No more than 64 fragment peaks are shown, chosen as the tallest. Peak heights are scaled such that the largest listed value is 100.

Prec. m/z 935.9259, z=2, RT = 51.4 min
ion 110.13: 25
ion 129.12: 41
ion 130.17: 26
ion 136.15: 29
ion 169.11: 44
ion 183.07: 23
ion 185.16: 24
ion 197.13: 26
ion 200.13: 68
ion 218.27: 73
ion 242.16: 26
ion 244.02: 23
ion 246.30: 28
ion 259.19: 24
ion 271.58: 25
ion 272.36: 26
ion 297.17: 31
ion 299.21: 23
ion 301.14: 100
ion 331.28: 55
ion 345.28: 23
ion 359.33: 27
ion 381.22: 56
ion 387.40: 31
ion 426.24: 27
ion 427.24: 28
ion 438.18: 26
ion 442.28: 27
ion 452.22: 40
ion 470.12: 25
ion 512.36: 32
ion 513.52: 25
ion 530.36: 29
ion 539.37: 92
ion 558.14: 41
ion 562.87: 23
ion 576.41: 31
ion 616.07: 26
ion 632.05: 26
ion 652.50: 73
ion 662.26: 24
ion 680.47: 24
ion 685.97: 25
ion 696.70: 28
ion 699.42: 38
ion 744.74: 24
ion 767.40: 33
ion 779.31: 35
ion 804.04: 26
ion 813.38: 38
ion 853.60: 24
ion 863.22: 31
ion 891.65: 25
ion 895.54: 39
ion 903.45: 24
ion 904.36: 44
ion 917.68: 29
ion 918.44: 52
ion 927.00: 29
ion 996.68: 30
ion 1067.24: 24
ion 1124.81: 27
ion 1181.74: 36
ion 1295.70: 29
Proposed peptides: {"DSGTSGANGGATGADISAYAK": "highly likely", "DSGTSGANGGTAGADISAYAK": "less likely"}
Matched intensity: 38% | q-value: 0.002 | Precursor neutral mass: 1869.837 Da
Marked peaks (first sequence): y5 539.37 | y6 652.50 | y2 218.27 | y2-H2O 200.13 | y3 381.22 | y1-H2O 129.12 | y4 452.22 | y9 895.54 | y13 1181.74 | y7 767.40 | b7 576.41 | y10 996.68 | y14 1295.70 | imm Y 136.15 | p-H2O++ 927.00 | y12 1124.81 | b3-H2O 242.16 | a8 662.26 | b2-H2O 185.16 | y12++ 562.87

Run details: The sample is from Salmonella phage SPN3US. Experimental condition: material: cells; medium: M9CA medium with glucose. For digestion, trypsin was used. Acquired on Orbitrap Fusion Lumos. Fragment tolerance: 0.5 m/z.